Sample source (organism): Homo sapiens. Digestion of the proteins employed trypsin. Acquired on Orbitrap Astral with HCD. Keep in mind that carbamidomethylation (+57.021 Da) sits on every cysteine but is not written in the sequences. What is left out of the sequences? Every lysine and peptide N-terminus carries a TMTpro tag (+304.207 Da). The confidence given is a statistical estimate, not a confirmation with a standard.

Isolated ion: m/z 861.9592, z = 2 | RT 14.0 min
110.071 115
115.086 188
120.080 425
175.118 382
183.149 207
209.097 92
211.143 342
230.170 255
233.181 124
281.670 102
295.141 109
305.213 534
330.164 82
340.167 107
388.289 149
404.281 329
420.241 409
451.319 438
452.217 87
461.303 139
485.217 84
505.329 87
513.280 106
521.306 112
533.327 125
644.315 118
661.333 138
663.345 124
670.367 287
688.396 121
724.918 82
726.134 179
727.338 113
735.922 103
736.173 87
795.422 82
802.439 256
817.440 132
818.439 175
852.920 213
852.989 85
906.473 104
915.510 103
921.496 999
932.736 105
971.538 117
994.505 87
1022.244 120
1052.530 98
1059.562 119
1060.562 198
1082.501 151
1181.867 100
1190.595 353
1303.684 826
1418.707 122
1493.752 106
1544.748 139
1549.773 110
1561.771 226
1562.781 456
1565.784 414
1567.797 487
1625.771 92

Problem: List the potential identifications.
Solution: DLPGDLFNQLMR, very strong, 98%

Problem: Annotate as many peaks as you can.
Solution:
y7 921.50
y11 1303.68
tag ion 305.21
imm(F) 120.08
b1 420.24
y1 175.12
y10 1190.60
b2 533.33
y5-NH3 644.32
b6 915.51
a2 505.33
Probably mixed in: WGDIEFPPPFGR/2 at m/z 861.45, with b3 663.35, y6 670.37, y7 817.44, b6 1052.53, y9 1059.56